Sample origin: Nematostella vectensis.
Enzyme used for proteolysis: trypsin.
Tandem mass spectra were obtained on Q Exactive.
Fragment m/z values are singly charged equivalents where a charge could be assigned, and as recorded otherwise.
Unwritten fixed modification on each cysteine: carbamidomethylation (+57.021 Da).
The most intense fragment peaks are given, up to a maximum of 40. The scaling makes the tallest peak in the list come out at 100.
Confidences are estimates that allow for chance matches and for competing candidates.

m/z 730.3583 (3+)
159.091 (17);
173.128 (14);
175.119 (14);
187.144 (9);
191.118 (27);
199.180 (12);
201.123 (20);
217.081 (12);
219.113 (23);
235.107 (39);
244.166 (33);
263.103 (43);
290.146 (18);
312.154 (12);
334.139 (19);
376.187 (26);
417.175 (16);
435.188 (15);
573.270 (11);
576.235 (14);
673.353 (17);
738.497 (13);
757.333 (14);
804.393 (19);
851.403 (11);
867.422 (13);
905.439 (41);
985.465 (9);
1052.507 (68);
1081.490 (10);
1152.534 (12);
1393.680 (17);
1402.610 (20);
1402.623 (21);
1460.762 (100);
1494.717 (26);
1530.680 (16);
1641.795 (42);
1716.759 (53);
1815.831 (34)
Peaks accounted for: 244.166: y2, 673.353: y6, 804.393: y7, 905.439: y8, 1052.507: y9, 1393.680: y13, 1494.717: y14, 1641.795: y15, 219.113: b2, 334.139: b3, 435.188: b4, 417.175: b4-H2O, 191.118: a2
Proposed peptide: FADTIFTGGNIFTMDDAKPK
Probability: 99%
Mods: none | Monoisotopic mass: 2188.0511 Da | Intensity explained: 38% | Neutral mass: 2188.053 Da | Stretches of unproven order: F1-A2, G8-I11, D15-K18, P19-K20